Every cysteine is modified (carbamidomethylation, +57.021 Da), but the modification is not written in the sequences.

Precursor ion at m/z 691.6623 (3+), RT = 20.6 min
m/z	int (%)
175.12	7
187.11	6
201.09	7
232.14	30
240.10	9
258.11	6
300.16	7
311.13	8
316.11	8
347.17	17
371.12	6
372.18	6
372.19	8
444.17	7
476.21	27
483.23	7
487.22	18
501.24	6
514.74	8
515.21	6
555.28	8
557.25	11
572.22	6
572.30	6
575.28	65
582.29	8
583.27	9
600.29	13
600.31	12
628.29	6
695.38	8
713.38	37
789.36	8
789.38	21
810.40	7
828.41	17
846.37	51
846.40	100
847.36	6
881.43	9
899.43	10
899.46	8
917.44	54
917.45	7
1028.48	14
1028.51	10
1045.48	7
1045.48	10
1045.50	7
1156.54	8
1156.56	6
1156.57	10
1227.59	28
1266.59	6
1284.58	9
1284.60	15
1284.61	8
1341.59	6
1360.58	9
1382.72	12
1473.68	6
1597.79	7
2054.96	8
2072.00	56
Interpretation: VSNADLLDAEQAGVDVEDGR
ID confidence: 0.99
Runners-up: none close
Formula: C84H137N25O36 | Theoretical neutral mass: 2071.9658 Da | Mass error: -0.4 ppm | Share of listed intensity explained: 68% | Backbone bonds with an ion: 16 of 19
Identified fragments: 846.40 -> y8+; 575.28 -> y5+; 917.44 -> y9+; 713.38 -> b7+; 232.14 -> y2+; 1227.59 -> b12+; 476.21 -> y4+; 789.38 -> y7+; 487.22 -> b5+; 347.17 -> y3+; 828.41 -> b8+; 1028.48 -> b10+; 600.29 -> b6+; 1045.48 -> y10+; 899.43 -> y9-H2O+; 583.27 -> b6-NH3+; 1360.58 -> y13+; 240.10 -> internal-EQ-H2O; 881.43 -> b9-H2O+; 1284.61 -> b13+; 514.74 -> y10-NH3++; 695.38 -> b7-H2O+; 1156.54 -> y11-H2O+; 372.19 -> b4+; 899.46 -> b9+; 316.11 -> internal-DAE; 582.29 -> b6-H2O+; 201.09 -> internal-AE; 444.17 -> internal-DAEQ; 810.40 -> b8-H2O+; 300.16 -> internal-ADL; 175.12 -> y1+; 1597.79 -> b16+; 1473.68 -> y14+; 187.11 -> b2+; 1266.59 -> b13-H2O+; 258.11 -> internal-EQ; 1156.56 -> b11+

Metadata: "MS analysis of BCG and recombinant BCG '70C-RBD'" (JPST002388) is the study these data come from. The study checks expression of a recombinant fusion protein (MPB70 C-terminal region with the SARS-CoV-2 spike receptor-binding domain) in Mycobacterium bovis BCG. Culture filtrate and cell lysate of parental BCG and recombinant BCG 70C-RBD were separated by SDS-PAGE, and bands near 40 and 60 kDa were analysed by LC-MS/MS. Recorded for this sample: organism: Mycobacterium bovis BCG; medium: Sauton medium; extract: SDS-PAGE gel band, in-gel trypsin digest. Enzymatic digestion was performed using trypsin. Acquisition was done on TripleTOF 5600.